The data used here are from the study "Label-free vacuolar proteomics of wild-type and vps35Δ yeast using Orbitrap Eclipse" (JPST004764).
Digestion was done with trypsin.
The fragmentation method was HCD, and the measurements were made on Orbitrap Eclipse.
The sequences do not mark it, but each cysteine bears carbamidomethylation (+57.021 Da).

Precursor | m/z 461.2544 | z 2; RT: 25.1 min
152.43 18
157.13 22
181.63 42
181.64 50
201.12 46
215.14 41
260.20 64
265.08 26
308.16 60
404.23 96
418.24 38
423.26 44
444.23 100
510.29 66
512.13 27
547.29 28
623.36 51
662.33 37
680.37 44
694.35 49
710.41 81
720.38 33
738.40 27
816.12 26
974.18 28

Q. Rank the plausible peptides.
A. NPSLSYLK [99%]

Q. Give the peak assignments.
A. y2 260.20, y7++ 404.23, y3 423.26, y4 510.29, y6 710.41

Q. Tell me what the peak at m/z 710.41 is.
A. m/z 710.41 represents y6, namely the last 6 residues (SLSYLK), charge 1+.

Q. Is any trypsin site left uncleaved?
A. It has none.

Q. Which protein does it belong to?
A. Nuclear migration protein NUM1 (NUM1, Q00402), residues 1919 to 1926.

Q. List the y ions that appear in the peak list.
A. y2, y3, y4, y6 and y7.